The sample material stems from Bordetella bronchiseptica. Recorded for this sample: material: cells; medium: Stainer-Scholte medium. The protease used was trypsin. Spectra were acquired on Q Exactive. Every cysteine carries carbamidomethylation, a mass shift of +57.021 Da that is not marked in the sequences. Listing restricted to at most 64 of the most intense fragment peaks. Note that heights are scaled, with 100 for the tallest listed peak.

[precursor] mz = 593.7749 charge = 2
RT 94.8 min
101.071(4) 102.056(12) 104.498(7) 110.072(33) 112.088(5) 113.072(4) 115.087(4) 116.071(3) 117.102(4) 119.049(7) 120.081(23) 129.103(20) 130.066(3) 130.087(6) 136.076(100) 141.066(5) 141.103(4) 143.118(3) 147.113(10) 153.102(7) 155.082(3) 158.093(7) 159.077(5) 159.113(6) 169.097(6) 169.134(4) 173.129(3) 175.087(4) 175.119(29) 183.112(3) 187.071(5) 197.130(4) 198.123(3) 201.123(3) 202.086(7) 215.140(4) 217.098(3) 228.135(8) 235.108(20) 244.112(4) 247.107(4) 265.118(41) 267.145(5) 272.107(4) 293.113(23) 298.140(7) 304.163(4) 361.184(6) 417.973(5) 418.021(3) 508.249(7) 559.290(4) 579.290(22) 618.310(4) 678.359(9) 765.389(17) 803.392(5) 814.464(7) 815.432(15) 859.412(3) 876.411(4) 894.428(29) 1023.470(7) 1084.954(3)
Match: YEESVAFGER
ID confidence: almost certain
Mass error: +4.2 ppm; Matched intensity: 56%; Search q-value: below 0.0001; Protein's organism: Bordetella bronchiseptica
Explained peaks:
102.06 → Imm-E
112.09 → Imm-R-17
120.08 → Imm-F
136.08 → Imm-Y
158.09 → y1-17
159.08 → internal-GE-28
175.12 → y1
187.07 → internal-GE
265.12 → a2
293.11 → b2
304.16 → y2
361.18 → y3
508.25 → y4
579.29 → y5
678.36 → y6
765.39 → y7
876.41 → y8-18
894.43 → y8
1023.47 → y9